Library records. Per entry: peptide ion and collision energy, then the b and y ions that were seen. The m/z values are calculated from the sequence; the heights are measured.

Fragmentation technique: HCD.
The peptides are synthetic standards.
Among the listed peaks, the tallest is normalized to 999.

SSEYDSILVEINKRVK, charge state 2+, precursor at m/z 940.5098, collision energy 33
```text
mz 147.113 intensity 210 <y1>
mz 175.071 intensity 160 <b2>
mz 246.181 intensity 110 <y2>
mz 304.114 intensity 500 <b3>
mz 402.282 intensity 260 <y3>
mz 530.377 intensity 120 <y4>
mz 582.204 intensity 230 <b5>
mz 644.420 intensity 340 <y5>
mz 649.911 intensity 160 <y11++>
mz 669.236 intensity 230 <b6>
mz 757.504 intensity 360 <y6>
mz 782.320 intensity 120 <b7>
mz 886.547 intensity 739 <y7>
mz 985.615 intensity 759 <y8>
mz 1098.699 intensity 999 <y9>
mz 1211.783 intensity 170 <y10>
mz 1298.815 intensity 260 <y11>
mz 1413.842 intensity 130 <y12>
```

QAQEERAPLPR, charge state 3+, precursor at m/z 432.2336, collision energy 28
```text
mz 136.589 intensity 10 <y2++>
mz 175.119 intensity 484 <y1>
mz 200.103 intensity 134 <b2>
mz 241.658 intensity 134 <y4++>
mz 272.172 intensity 402 <y2>
mz 328.162 intensity 10 <b3>
mz 355.227 intensity 402 <y6++>
mz 385.256 intensity 103 <y3>
mz 419.748 intensity 999 <y7++>
mz 482.309 intensity 659 <y4>
mz 484.270 intensity 958 <y8++>
mz 512.265 intensity 10 <b9++>
mz 548.299 intensity 989 <y9++>
mz 553.346 intensity 216 <y5>
mz 560.791 intensity 41 <b10++>
mz 583.817 intensity 577 <y10++>
```

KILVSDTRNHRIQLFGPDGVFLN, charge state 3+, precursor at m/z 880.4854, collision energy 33
```text
mz 133.061 intensity 932 <y1>
mz 242.186 intensity 123 <b2>
mz 246.145 intensity 685 <y2>
mz 355.270 intensity 67 <b3>
mz 393.213 intensity 112 <y3>
mz 454.339 intensity 34 <b4>
mz 656.398 intensity 146 <b6>
mz 660.878 intensity 45 <b11++>
mz 761.383 intensity 11 <y7>
mz 781.450 intensity 67 <b13++>
mz 837.992 intensity 34 <b14++>
mz 911.526 intensity 90 <b15++>
mz 940.037 intensity 168 <b16++>
mz 988.563 intensity 22 <b17++>
mz 992.529 intensity 79 <y17++>
mz 1046.077 intensity 943 <b18++>
mz 1074.587 intensity 999 <b19++>
mz 1124.121 intensity 763 <b20++>
mz 1143.093 intensity 34 <y20++>
mz 1197.656 intensity 438 <b21++>
mz 1199.635 intensity 90 <y21++>
mz 1254.198 intensity 45 <b22++>
mz 1256.177 intensity 22 <y22++>
```

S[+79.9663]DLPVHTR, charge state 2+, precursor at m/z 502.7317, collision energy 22
```text
mz 175.119 intensity 20 <y1>
mz 276.167 intensity 70 <y2>
mz 283.033 intensity 90 <b2>
mz 305.177 intensity 370 <y5++>
mz 361.719 intensity 360 <y6++>
mz 396.117 intensity 270 <b3>
mz 413.226 intensity 100 <y3>
mz 419.233 intensity 80 <y7++>
mz 512.294 intensity 40 <y4>
mz 609.347 intensity 999 <y5>
mz 722.431 intensity 20 <y6>
mz 729.297 intensity 30 <b6>
mz 830.344 intensity 10 <b7>
```

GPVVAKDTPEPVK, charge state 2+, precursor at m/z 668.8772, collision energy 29
```text
mz 147.113 intensity 250 <y1>
mz 155.081 intensity 400 <b2>
mz 254.150 intensity 689 <b3>
mz 343.234 intensity 529 <y3>
mz 353.218 intensity 190 <b4>
mz 424.255 intensity 210 <b5>
mz 457.253 intensity 60 <y8++>
mz 492.772 intensity 50 <y9++>
mz 497.764 intensity 40 <b10++>
mz 542.306 intensity 370 <y10++>
mz 546.290 intensity 90 <b11++>
mz 552.350 intensity 60 <b6>
mz 569.329 intensity 200 <y5>
mz 591.840 intensity 70 <y11++>
mz 640.366 intensity 130 <y12++>
mz 667.377 intensity 160 <b7>
mz 670.377 intensity 290 <y6>
mz 768.425 intensity 160 <b8>
mz 785.404 intensity 420 <y7>
mz 913.499 intensity 500 <y8>
mz 984.536 intensity 999 <y9>
mz 994.520 intensity 420 <b10>
mz 1083.604 intensity 509 <y10>
mz 1182.673 intensity 160 <y11>
mz 1190.642 intensity 150 <b12>
```

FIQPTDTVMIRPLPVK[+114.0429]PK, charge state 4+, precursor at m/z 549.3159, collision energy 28
```text
mz 147.113 intensity 40 <y1>
mz 244.166 intensity 140 <y2>
mz 261.160 intensity 90 <b2>
mz 341.716 intensity 70 <y5++>
mz 389.218 intensity 150 <b3>
mz 431.601 intensity 20 <y10+++>
mz 486.303 intensity 80 <y3>
mz 524.835 intensity 30 <y8++>
mz 581.377 intensity 210 <y9++>
mz 585.372 intensity 30 <y4>
mz 587.319 intensity 10 <b5>
mz 602.682 intensity 120 <y15+++>
mz 645.368 intensity 10 <y16+++>
mz 646.897 intensity 999 <y10++>
mz 682.425 intensity 90 <y5>
mz 696.431 intensity 210 <y11++>
mz 702.346 intensity 50 <b6>
mz 746.955 intensity 120 <y12++>
mz 756.916 intensity 30 <b13++>
mz 803.393 intensity 130 <b7>
mz 804.469 intensity 90 <y13++>
mz 854.993 intensity 50 <y14++>
mz 892.561 intensity 20 <y7>
mz 902.462 intensity 30 <b8>
```

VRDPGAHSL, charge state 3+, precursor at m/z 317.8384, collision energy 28
```text
mz 110.071 intensity 450 <imm H>
mz 132.102 intensity 60 <y1>
mz 186.106 intensity 250 <b3++>
mz 219.134 intensity 80 <y2>
mz 256.177 intensity 100 <b2>
mz 291.156 intensity 50 <y6++>
mz 356.193 intensity 180 <y3>
mz 371.204 intensity 999 <b3>
mz 426.720 intensity 110 <y8++>
mz 427.230 intensity 120 <y4>
mz 484.251 intensity 190 <y5>
mz 581.304 intensity 90 <y6>
mz 596.315 intensity 100 <b6>
```

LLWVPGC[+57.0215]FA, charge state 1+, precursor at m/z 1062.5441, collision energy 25
```text
mz 397.154 intensity 20 <y3>
mz 413.255 intensity 170 <b3>
mz 512.323 intensity 60 <b4>
mz 551.228 intensity 999 <y5>
mz 650.297 intensity 80 <y6>
mz 826.428 intensity 40 <b7>
mz 836.376 intensity 20 <y7>
mz 973.496 intensity 30 <b8>
```